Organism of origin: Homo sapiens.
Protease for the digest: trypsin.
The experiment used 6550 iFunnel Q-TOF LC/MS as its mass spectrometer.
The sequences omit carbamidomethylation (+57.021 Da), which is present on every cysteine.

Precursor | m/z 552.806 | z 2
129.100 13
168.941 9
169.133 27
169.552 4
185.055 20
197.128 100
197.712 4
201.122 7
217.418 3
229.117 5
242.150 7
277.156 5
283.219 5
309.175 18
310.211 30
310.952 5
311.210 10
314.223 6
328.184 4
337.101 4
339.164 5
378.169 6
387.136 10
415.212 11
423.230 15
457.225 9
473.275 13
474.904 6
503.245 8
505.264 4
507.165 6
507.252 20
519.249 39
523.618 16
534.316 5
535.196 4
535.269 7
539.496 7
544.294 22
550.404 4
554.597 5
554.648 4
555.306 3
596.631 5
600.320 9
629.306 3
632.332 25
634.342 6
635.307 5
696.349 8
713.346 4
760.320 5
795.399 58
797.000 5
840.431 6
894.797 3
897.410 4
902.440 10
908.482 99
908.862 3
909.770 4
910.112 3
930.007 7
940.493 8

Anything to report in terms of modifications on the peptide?
No, none to report.

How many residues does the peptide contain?
9 residues in total.

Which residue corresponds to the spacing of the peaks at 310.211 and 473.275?
Here the gap is 163.064, a match for tyrosine (Y) with its residue mass of 163.063.

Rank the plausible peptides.
PVIYIDQTR - strong

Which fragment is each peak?
a2 = 169.133; b2 = 197.128; ID-CO internal = 201.122; ID internal = 229.117; IY internal = 277.156; b3 = 310.211; b4 = 473.275; IYID internal = 505.264; y4 = 519.249; parent-NH3 2+ = 544.294; y5 = 632.332; y6 = 795.399; y7 = 908.482

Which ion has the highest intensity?
Peak m/z 197.128 -> b2: the first 2 residues (PV), charge 1+.

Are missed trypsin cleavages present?
Count: 0.